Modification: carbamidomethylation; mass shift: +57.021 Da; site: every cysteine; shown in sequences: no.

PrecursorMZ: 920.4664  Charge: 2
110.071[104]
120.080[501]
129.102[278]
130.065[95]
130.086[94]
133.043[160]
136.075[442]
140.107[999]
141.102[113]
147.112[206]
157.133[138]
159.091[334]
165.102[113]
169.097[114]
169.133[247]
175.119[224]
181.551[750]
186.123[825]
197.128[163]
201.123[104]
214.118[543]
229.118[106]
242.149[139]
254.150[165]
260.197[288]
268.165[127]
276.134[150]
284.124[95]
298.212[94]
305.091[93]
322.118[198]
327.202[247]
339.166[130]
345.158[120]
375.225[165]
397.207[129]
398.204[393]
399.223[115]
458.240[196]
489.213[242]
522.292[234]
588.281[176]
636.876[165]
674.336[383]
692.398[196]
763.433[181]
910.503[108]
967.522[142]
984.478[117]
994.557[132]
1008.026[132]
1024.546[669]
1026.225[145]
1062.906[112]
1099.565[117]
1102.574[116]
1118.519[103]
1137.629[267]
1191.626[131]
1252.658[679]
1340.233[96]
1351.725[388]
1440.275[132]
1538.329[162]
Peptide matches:
1. SGCK[Propionyl]VDLGGFAGLFDLK | 90%
Mods: propionylation on K4
Calculated mass: 1838.9237 Da
Precursor error: -2.9 ppm
Backbone bonds with an ion: 13 of 16
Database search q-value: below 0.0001
From protein: Trifunctional purine biosynthetic protein adenosine-3 (GART, P22102)
Position in protein: 464-480
Protein's organism: Homo sapiens
Precursor neutral mass: 1838.918 Da
Order not shown by the fragments: S1-C3, G12-L13
Fragment ions: 120.08 (immonium F), 129.10 (y1-H2O), 130.09 (y1-NH3), 133.04 (immonium C(cam)), 147.11 (y1), 242.15 (int(AGL)), 260.20 (y2), 276.13 (int(GFA)), 305.09 (b3), 375.23 (y3), 399.22 (int(K[Propionyl]VD)), 489.21 (b4), 522.29 (y4), 588.28 (b5), 692.40 (y6), 763.43 (y7), 910.50 (y8), 967.52 (y9), 1024.55 (y10), 1137.63 (y11), 1252.66 (y12), 1351.73 (y13)

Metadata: Species listed for the study: Escherichia coli and Homo sapiens. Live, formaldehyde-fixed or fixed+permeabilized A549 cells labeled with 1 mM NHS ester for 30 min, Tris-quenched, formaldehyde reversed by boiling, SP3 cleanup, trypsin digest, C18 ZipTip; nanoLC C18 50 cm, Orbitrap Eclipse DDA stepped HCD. Recorded for this sample: strain: A549; material: cells; treatment: no fixation; dose: 1 mM labeling reagent; time: 30 min labeling; medium: Ham's F-12K with 10% FBS. The protease here was trypsin. Acquisition: HCD on Orbitrap Eclipse.